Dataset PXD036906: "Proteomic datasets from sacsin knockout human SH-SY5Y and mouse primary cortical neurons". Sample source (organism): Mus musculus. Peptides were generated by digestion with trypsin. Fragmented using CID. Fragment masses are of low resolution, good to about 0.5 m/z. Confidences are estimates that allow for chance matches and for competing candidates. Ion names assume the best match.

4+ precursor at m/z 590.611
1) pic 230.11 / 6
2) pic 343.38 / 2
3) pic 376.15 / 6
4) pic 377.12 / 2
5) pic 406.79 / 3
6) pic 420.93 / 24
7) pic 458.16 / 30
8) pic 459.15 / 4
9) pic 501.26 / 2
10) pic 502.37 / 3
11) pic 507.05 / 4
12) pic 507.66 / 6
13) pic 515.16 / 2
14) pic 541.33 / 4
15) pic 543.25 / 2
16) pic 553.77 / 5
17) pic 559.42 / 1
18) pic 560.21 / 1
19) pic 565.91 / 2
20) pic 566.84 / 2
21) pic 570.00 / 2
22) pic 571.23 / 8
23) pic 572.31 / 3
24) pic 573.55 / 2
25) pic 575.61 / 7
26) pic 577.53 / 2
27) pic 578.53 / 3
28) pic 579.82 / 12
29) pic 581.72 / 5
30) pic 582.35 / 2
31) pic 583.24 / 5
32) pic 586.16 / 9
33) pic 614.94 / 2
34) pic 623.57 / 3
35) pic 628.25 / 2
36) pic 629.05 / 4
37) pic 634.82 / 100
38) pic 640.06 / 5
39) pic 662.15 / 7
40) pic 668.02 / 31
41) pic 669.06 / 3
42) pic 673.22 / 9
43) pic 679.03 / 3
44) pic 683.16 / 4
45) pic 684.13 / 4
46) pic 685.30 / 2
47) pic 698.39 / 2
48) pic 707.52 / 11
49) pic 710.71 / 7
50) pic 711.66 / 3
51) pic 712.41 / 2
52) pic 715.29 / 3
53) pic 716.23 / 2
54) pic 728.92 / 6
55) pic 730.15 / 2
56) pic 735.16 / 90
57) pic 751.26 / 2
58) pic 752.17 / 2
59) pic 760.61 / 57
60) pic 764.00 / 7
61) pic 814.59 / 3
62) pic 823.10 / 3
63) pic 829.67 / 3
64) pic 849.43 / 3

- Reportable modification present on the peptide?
  Yes; a TMT 6/10/11-plex tag on the N-terminus and a TMT 6/10/11-plex tag on K17.

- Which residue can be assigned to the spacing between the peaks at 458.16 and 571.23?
  The spacing of 113.07 matches leucine or isoleucine (L/I), whose residue mass is 113.08.

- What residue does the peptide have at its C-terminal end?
  It is lysine (K).

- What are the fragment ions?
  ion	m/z
y(1)	376.15
y(12)++	760.61
y(15)+++	634.82
y(16)+++	673.22
b(2)	458.16
b(3)	571.23
b(8)++	541.33
b(11)++	707.52
b(12)++	764.00
a(3)	543.25
b(5)++ or y(9)-H2O+++	420.93
precursor-H2O++++	586.16
y(1) M+1	377.12
b(2) M+1	459.15
b(3) M+1	572.31

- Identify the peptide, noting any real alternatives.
  #1 [TMT6plex]-LDLIRPGSFQGLTSLRK[TMT6plex] (99%)